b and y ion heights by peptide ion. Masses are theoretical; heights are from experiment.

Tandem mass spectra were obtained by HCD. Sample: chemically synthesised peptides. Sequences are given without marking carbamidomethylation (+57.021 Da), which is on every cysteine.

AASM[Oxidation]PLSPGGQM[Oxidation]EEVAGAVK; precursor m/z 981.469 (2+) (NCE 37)
143.081;473 <b(2)>
147.113;313 <y(1)>
230.114;999 <b(3)>
246.181;366 <y(2)>
317.218;116 <y(3)>
374.240;490 <y(4)>
377.149;377 <b(4)>
445.277;618 <y(5)>
474.202;140 <b(5)>
544.345;358 <y(6)>
587.286;67 <b(6)>
644.814;356 <y(13)(2+)>
673.388;272 <y(7)>
802.430;204 <y(8)>
949.466;171 <y(9)>
1134.546;95 <y(11)>
1191.567;169 <y(12)>
1288.620;572 <y(13)>
1375.652;183 <y(14)>

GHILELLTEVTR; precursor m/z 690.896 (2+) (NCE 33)
175.119;63 <y(1)>
195.088;999 <b(2)>
276.167;21 <y(2)>
308.172;562 <b(3)>
332.195;10 <b(6)(2+)>
375.235;39 <y(3)>
421.256;93 <b(4)>
439.261;4 <b(8)(2+)>
504.278;34 <y(4)>
550.298;100 <b(5)>
605.325;108 <y(5)>
662.385;24 <y(11)(2+)>
663.382;63 <b(6)>
718.409;144 <y(6)>
776.466;21 <b(7)>
831.493;186 <y(7)>
960.536;260 <y(8)>
1006.557;4 <b(9)>
1073.620;469 <y(9)>
1105.625;2 <b(10)>
1186.704;278 <y(10)>

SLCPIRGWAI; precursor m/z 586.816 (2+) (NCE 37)
132.102;116 <y(1)>
201.123;142 <b(2)>
203.139;60 <y(2)>
361.154;50 <b(3)>
406.742;25 <y(7)(2+)>
602.341;71 <y(5)>
715.425;63 <y(6)>
727.392;24 <b(6)>
784.413;22 <b(7)>
812.478;999 <y(7)>
970.493;29 <b(8)>
972.508;375 <y(8)>
1041.530;20 <b(9)>

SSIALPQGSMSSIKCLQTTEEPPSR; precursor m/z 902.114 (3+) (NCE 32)
175.071;32 <b(2)>
175.119;66 <y(1)>
288.155;291 <b(3)>
359.193;472 <b(4)>
456.257;657 <y(4)>
472.277;52 <b(5)>
585.299;99 <y(5)>
714.342;60 <y(6)>
723.356;24 <y(12)(2+)>
779.898;20 <y(13)(2+)>
815.389;96 <y(7)>
823.414;17 <y(14)(2+)>
866.930;32 <y(15)(2+)>
916.437;200 <y(8)>
932.451;55 <y(16)(2+)>
975.967;41 <y(17)(2+)>
1004.477;131 <y(18)(2+)>
1044.496;115 <y(9)>
1059.514;30 <b(11)>
1068.507;48 <y(19)(2+)>
1117.033;999 <y(20)(2+)>
1157.580;82 <y(10)>
1173.569;88 <b(22)(2+)>
1173.575;88 <y(21)(2+)>
1209.094;37 <y(22)(2+)>
1317.610;190 <y(11)>
1387.725;18 <b(14)>
1445.705;131 <y(12)>
1558.789;34 <y(13)>
1645.821;51 <y(14)>
1732.853;42 <y(15)>
1863.894;20 <y(16)>

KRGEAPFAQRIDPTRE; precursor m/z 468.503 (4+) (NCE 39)
148.060;21 <y(1)>
236.137;39 <b(4)(2+)>
251.635;10 <y(4)(2+)>
271.656;36 <b(5)(2+)>
285.203;23 <b(2)>
304.162;19 <y(2)>
320.182;140 <b(6)(2+)>
342.225;16 <b(3)>
381.212;8 <b(10)(3+)>
393.716;18 <b(7)(2+)>
405.209;26 <y(3)>
443.741;30 <y(7)(2+)>
443.902;33 <y(11)(3+)>
471.267;249 <b(4)>
502.262;999 <y(4)>
507.770;90 <y(8)(2+)>
542.305;311 <b(5)>
543.289;544 <y(9)(2+)>
571.315;7 <b(10)(2+)>
616.823;486 <y(10)(2+)>
665.349;157 <y(11)(2+)>
685.370;10 <b(12)(2+)>
730.373;52 <y(6)>
786.426;6 <b(7)>

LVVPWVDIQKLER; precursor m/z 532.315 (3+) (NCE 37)
175.119;194 <y(1)>
213.160;999 <b(2)>
273.174;9 <y(4)(2+)>
304.162;84 <y(2)>
312.228;46 <b(3)>
337.203;6 <y(5)(2+)>
393.745;86 <y(6)(2+)>
417.246;157 <y(3)>
451.259;76 <y(7)(2+)>
500.793;187 <y(8)(2+)>
545.341;212 <y(4)>
593.833;324 <y(9)(2+)>
642.359;572 <y(10)(2+)>
673.399;254 <y(5)>
691.893;66 <y(11)(2+)>
786.483;359 <y(6)>
901.510;740 <y(7)>
1000.579;822 <y(8)>
1186.658;295 <y(9)>
1283.711;30 <y(10)>

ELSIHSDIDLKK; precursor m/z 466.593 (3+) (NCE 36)
147.113;999 <y(1)>
194.650;262 <y(3)(2+)>
243.134;54 <b(2)>
275.208;841 <y(2)>
388.292;585 <y(3)>
478.264;962 <y(8)(2+)>
503.319;556 <y(4)>
562.285;318 <b(10)(2+)>
578.322;297 <y(10)(2+)>
616.403;242 <y(5)>
731.430;174 <y(6)>
818.462;752 <y(7)>
895.452;309 <b(8)>
955.521;338 <y(8)>

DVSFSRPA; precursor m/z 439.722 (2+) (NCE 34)
187.108;999 <y(2)>
215.103;109 <b(2)>
289.158;6 <y(5)(2+)>
302.135;18 <b(3)>
343.209;19 <y(3)>
430.241;195 <y(4)>
577.309;138 <y(5)>
664.341;699 <y(6)>
692.336;6 <b(6)>

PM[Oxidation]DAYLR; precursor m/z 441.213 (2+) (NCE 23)
175.119;185 <y(1)>
245.095;467 <b(2)>
288.203;60 <y(2)>
360.122;155 <b(3)>
392.687;87 <y(6)(2+)>
431.159;66 <b(4)>
451.266;86 <y(3)>
522.303;219 <y(4)>
594.223;62 <b(5)>
637.330;999 <y(5)>
707.307;50 <b(6)>
784.366;643 <y(6)>